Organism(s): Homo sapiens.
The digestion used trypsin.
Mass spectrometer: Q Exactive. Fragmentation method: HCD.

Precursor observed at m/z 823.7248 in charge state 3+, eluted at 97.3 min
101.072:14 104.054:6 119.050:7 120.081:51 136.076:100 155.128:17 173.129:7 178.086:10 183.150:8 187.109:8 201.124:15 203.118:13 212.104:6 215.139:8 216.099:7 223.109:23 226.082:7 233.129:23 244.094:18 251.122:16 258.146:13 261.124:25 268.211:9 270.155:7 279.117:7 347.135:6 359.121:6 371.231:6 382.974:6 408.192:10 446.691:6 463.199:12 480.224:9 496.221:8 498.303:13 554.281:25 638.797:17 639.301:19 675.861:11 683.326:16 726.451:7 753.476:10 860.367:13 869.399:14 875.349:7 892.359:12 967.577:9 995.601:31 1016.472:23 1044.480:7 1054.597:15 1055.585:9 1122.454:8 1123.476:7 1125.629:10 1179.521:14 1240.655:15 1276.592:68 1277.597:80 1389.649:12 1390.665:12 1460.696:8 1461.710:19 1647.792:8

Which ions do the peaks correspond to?
120.081: immonium F; 136.076: immonium Y; 155.128: y1; 173.129: int. LS-28; 187.109: int. SV; 201.124: int. LS; 215.139: int. TL; 216.099: int. NE-28; 223.109: a2; 226.082: int. NE-18; 233.129: int. PY-28; 244.094: int. NE; 258.146: int. SVA; 261.124: int. PY; 270.155: y2; 347.135: b3-18; 359.121: int. NED; 371.231: int. LSVA; 408.192: int. PYF; 463.199: int. FWE; 554.281: y4; 638.797: y9^2+; 639.301: y9^2+ isotope; 683.326: y5; 860.367: int. PYFWEH; 869.399: y6; 892.359: b8-18; 1016.472: y7; 1044.480: y17-17^2+; 1179.521: y8; 1276.592: y9; 1277.597: y9 isotope; 1389.649: y10; 1460.696: y11

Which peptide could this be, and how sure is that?
* YSNEDTLSVALPYFWEHFDK(+8) | confident, 99%

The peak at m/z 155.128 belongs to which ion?
Ion y1 is the peak at m/z 155.128: the last residue (K), charge 1+.

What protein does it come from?
Elongation factor 1-gamma (EEF1G, P26641), residues 297 to 316.

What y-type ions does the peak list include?
y1, y2, y4, y5, y6, y7, y8, y9, y10 and y11.

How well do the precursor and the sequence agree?
By calculation the m/z is 823.7211, which means an error of +4.4 ppm.